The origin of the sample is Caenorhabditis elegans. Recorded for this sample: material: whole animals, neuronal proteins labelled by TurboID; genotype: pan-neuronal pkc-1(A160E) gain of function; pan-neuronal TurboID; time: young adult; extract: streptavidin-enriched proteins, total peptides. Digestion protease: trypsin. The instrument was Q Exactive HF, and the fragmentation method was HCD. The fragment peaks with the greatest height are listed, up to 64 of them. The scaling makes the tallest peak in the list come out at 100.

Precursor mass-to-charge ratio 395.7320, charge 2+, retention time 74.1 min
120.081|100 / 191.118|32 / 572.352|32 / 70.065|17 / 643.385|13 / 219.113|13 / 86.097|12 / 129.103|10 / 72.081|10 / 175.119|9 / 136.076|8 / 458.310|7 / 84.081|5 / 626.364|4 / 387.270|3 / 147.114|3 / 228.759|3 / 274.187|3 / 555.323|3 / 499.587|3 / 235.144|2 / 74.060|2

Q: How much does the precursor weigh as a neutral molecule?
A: With 1.00728 as the proton mass, (m/z − 1.00728) × 2 = 789.449 Da.

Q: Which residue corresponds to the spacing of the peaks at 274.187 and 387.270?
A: That is a gap of 113.083, so it matches leucine or isoleucine (L/I) (residue mass 113.084).

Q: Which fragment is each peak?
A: 175.119 (y1+) | 274.187 (y2+) | 387.270 (y3+) | 458.310 (y4+) | 572.352 (y5+) | 643.385 (y6+) | 219.113 (b2+) | 555.323 (y5-NH3+) | 626.364 (y6-NH3+) | 191.118 (a2+) | 72.081 (imm(V)) | 86.097 (imm(L/I)) | 120.081 (imm(F))

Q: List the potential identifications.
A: FANALVR
Certainty: near certain, 99%

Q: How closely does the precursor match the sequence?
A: Taking 395.7321 as the calculated m/z, the error equals -0.3 ppm.

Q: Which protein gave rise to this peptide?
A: Malate dehydrogenase, mitochondrial (mdh-2, O02640), residues 262 to 268.